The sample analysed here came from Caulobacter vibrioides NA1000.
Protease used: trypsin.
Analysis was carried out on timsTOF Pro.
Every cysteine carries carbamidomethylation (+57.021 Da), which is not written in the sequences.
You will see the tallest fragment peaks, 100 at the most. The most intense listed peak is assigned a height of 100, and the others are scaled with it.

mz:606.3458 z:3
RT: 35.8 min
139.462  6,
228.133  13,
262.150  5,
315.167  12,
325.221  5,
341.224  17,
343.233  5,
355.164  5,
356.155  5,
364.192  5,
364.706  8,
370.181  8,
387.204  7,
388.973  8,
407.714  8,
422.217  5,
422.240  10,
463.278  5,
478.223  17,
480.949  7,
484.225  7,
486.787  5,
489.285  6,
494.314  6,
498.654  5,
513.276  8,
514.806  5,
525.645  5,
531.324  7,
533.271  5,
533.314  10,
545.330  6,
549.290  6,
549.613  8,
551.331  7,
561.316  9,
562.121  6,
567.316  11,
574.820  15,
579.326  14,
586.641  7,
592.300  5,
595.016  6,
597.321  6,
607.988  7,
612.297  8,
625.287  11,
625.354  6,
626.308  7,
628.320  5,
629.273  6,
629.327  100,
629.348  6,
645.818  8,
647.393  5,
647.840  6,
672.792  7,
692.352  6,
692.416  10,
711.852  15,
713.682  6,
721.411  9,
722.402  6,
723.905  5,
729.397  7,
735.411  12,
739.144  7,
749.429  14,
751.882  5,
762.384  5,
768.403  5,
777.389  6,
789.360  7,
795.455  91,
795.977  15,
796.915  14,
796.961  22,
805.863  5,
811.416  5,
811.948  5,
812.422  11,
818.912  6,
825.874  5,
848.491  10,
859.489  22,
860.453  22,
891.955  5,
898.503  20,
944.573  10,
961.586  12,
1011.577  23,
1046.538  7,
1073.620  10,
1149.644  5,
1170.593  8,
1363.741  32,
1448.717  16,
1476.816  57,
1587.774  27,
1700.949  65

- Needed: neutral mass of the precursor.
  1816.016 Da, which is the difference m/z − 1.00728 multiplied by 3.

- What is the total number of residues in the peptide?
  Residues: 16.

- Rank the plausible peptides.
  {"VQIINTHLGLVPQEQK": 0.99}

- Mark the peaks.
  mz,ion
228.133,b2
315.167,y5^2
341.224,b3
355.164,internal-PQE
364.706,y6^2
545.330,b10^2
574.820,y10^2
612.297,y5-NH3
625.354,y11^2
629.327,y5
795.455,y14^2
859.489,y15^2
898.503,y8
1011.577,y9
1363.741,y12
1476.816,y13
1700.949,y15-NH3

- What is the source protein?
  Endonuclease/exonuclease/phosphatase family protein (CCNA_00557, A0A0H3C408), residues 124 to 139.

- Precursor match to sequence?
  The theoretical value, m/z 606.3475, yields a relative error of -2.8 ppm.

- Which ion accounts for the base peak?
  At m/z 629.327: y5, corresponding to the last 5 residues (PQEQK), charge 1+.